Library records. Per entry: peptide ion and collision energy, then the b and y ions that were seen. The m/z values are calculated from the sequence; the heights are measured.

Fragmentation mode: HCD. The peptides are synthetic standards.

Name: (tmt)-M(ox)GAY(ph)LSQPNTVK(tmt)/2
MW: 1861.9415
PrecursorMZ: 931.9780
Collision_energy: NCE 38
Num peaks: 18
376.28 97 y1
377.21 16 b1
434.23 4 b2
475.34 26 y2
505.26 7 b3
576.39 16 y3
690.43 6 y4
748.29 6 b4
787.49 100 y5
861.38 4 b5
915.55 11 y6
948.41 2 b6
1002.58 16 y7
1076.47 7 b7
1115.66 6 y8
1358.69 3 y9
1429.73 1 y10
1486.75 5 y11

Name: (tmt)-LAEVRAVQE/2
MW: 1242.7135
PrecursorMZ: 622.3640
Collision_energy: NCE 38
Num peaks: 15
148.06 4 y1
276.12 22 y2
343.25 50 b1
375.19 4 y3
399.76 38 b5 2+
414.29 29 b2
435.27 13 b6 2+
484.81 15 b7 2+
543.33 100 b3
548.84 49 b8 2+
602.33 7 y5
642.40 30 b4
701.39 76 y6
830.44 11 y7
901.47 61 y8

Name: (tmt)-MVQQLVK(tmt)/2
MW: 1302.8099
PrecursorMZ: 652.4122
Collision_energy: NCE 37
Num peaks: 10
361.21 100 b1
376.28 96 y1
460.28 53 b2
475.34 50 y2
588.34 48 b3
588.43 34 y3
829.48 41 b5
844.55 26 y5
928.55 27 b6
943.61 29 y6

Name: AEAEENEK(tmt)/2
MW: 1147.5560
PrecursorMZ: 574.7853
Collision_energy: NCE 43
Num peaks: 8
201.09 100 b2
272.12 15 b3
376.28 57 y1
505.32 27 y2
619.36 29 y3
748.40 20 y4
877.45 5 y5
948.48 5 y6

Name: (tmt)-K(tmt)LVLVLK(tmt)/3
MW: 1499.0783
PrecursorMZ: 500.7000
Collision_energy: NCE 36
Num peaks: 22
294.22 30 b1 2+
294.72 8 y3 2+
350.76 64 b2 2+
351.26 19 y4 2+
376.28 32 y1
400.29 100 b3 2+
400.79 36 y5 2+
456.84 68 b4 2+
457.34 29 y6 2+
489.36 40 y2
506.37 34 b5 2+
562.91 11 b6 2+
587.43 5 b1
588.43 28 y3
700.51 4 b2
701.51 33 y4
799.58 5 b3
800.58 10 y5
912.66 6 b4
913.66 8 y6
1011.73 6 b5
1124.82 2 b6

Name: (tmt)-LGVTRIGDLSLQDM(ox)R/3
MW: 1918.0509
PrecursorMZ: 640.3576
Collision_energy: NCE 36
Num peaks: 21
175.12 12 y1
322.15 31 y2
343.25 7 b1
378.75 8 b5 2+
400.28 4 b2
463.80 1 b7 2+
499.34 11 b3
521.32 59 b8 2+
565.24 1 y4
577.86 4 b9 2+
600.39 4 b4
621.37 12 b10 2+
677.92 8 b11 2+
741.95 11 b12 2+
765.36 2 y6
788.91 1 y14 2+
799.46 100 b13 2+
1041.63 2 b8
1050.49 1 y9
1241.74 1 b10
1354.83 1 b11

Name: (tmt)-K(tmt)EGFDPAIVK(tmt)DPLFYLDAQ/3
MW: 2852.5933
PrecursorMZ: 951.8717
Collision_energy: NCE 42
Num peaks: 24
147.08 22 y1
218.11 9 y2
294.22 2 b1 2+
333.14 1 y3
358.74 5 b2 2+
387.25 4 b3 2+
460.78 5 b4 2+
518.30 100 b5 2+
566.82 7 b6 2+
587.43 7 b1
602.34 17 b7 2+
658.88 6 b8 2+
708.42 2 b9 2+
716.47 3 b2
773.49 2 b3
887.05 3 b10 2+
920.56 2 b4
944.56 12 b11 2+
1035.59 22 b5
1049.63 2 b13 2+
1203.68 3 b7
1204.70 2 b15 2+
1316.76 2 b8
1415.83 1 b9